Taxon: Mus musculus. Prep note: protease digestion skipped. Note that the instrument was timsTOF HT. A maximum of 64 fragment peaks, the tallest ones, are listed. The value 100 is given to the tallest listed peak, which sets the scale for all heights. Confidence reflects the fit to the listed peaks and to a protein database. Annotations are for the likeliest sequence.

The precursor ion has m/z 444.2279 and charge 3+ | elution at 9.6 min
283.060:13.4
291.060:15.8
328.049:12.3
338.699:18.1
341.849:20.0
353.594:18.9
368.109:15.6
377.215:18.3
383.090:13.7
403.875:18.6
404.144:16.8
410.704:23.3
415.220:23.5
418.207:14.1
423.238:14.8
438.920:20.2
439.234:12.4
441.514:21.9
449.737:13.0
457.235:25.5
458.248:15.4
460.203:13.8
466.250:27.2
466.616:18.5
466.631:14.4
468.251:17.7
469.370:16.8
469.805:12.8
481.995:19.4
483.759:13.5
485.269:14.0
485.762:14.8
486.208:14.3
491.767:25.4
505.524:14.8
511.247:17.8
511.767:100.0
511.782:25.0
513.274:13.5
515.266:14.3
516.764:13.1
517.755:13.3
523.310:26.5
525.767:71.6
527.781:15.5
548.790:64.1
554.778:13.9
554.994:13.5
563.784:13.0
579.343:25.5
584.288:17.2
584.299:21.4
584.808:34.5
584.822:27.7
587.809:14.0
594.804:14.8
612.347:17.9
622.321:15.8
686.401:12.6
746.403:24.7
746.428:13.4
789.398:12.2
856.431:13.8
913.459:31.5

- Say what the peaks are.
  415.220 is y10+++ | 418.207 is y3 | 423.238 is y7++ | 457.235 is b8++ | 466.250 is TRAH internal | 486.208 is b4 | 491.767 is y8++ | 516.764 is b9-H2O++ | 525.767 is b9++ | 548.790 is y9++ | 622.321 is y10++ | 746.403 is y6 | 913.459 is b8

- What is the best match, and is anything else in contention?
  SFNHVTRAHVY
Certainty: 99%